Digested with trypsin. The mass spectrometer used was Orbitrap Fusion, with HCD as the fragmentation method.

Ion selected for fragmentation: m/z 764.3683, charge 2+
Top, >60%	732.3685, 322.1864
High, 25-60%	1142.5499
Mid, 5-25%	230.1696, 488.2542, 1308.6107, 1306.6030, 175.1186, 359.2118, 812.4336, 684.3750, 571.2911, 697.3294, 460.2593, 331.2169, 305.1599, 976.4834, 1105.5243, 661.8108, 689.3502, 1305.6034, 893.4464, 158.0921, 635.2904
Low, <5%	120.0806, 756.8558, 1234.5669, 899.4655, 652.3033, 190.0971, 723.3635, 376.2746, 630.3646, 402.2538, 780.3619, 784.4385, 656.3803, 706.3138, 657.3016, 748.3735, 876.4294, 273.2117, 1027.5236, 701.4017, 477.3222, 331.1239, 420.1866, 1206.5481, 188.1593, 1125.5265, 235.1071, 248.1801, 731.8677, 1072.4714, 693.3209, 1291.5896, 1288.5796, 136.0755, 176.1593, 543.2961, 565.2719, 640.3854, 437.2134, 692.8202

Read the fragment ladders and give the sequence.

Charge 2+ and m/z 764.3683 put the neutral mass of the precursor at 1526.722 Da.

We read the y series from the C-terminus, starting from water plus a proton (19.018):
y1 175.1186: +156.1008 = R
y2 322.1864: +147.0678 = F
y3 437.2134: +115.0270 = D
y4 565.2719: +128.0585 = Q
y5 652.3033: +87.0314 = S
y6 780.3619: +128.0586 = Q
y7 893.4464: +113.0845 = L/I
What is left from the last y ion to MH+: 634.28 = an unresolved gap

b series (read from the N-terminus; start 1.007, a proton):
b1 359.2118: +358.2045 = E with the terminal +229.16
b2 488.2542: +129.0424 = E
b3 635.2904: +147.0362 = M(+15.99)
b4 748.3735: +113.0831 = L/I
b5 876.4294: +128.0559 = Q
b? 1206.5481: +330.1187 = an unresolved gap
Final b -> MH+ less water: 303.17 = a gap that fits F + R (order open)

Match = [+229.1629]-EEM[+15.9949]LQSQDFR, mass (calc.) = 1526.724 Da. Caveat: nothing in these steps tells L from I.

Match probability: 99%
Fragment assignments: p-CH4SO 2+ = 732.3685 | y2 = 322.1864 | b8-CH4SO = 1142.5499 | tag ion = 230.1696 | b2 = 488.2542 | y1 = 175.1186 | b1 = 359.2118 | b5-CH4SO = 812.4336 | b4-CH4SO = 684.3750 | b3-CH4SO = 571.2911 | a2 = 460.2593 | a1 = 331.2169 | y2-NH3 = 305.1599 | y8-CH4SO = 976.4834 | y9-CH4SO = 1105.5243 | y7 = 893.4464 | y1-NH3 = 158.0921 | b3 = 635.2904 | immonium F = 120.0806 | b6-CH4SO = 899.4655 | y5 = 652.3033 | y6 = 780.3619 | b4 = 748.3735 | b5 = 876.4294 | b7-CH4SO = 1027.5236 | internal SQD = 331.1239 | y3-NH3 = 420.1866 | b8 = 1206.5481 | y4 = 565.2719 | y3 = 437.2134